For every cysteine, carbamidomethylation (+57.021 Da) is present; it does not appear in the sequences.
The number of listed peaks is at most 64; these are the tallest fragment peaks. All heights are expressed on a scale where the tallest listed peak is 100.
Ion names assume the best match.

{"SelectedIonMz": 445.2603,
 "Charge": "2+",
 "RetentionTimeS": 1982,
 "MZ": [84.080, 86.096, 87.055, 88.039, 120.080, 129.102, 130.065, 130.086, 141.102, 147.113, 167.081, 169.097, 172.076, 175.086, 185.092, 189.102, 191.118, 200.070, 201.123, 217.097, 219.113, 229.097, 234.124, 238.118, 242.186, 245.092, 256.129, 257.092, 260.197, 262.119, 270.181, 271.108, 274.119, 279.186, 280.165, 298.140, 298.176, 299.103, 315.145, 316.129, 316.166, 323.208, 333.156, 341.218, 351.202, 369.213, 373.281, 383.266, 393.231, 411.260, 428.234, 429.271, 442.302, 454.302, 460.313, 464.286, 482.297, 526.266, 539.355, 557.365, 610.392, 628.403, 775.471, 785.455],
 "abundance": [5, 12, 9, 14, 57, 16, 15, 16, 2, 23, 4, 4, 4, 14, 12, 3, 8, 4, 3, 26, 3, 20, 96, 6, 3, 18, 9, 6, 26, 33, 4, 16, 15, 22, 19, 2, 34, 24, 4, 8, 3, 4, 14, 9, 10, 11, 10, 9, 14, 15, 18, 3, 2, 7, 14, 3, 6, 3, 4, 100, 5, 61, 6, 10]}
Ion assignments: 147.113 -> y1; 260.197 -> y2; 373.281 -> y3; 460.313 -> y4; 557.365 -> y5; 279.186 -> y5++; 628.403 -> y6; 775.471 -> y7; 262.119 -> b2; 333.156 -> b3; 129.102 -> y1-H2O; 130.086 -> y1-NH3; 242.186 -> y2-H2O; 442.302 -> y4-H2O; 539.355 -> y5-H2O; 270.181 -> y5-H2O++; 610.392 -> y6-H2O; 245.092 -> b2-NH3; 315.145 -> b3-H2O; 316.129 -> b3-NH3; 87.055 -> a1; 234.124 -> a2; 141.102 -> internal AP-CO; 167.081 -> internal PS-H2O; 169.097 -> internal AP; 185.092 -> internal PS; 191.118 -> internal FA-CO; 201.123 -> internal SI; 219.113 -> internal FA; 238.118 -> internal APS-H2O; 256.129 -> internal APS; 280.165 -> internal PSI-H2O; 298.176 -> internal PSI; 316.166 -> internal FAP; 369.213 -> internal APSI; 411.260 -> internal PSIL; 84.080 -> imm(K-NH3); 86.096 -> imm(L/I); 120.080 -> imm(F)
Candidate sequences:
1. NFAPSILK | confident
Modifications: none; Elemental formula: C42H68N10O11; Bonds covered: 7 of 7; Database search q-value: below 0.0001; Precursor neutral mass: 888.506 Da; Residues the ladder does not order: none

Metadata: The biological material was derived from Prevotella intermedia ATCC 25611 = DSM 20706. The sample: strain: ATCC 25611. enzyme=trypsin. Data were collected on Orbitrap Fusion Lumos.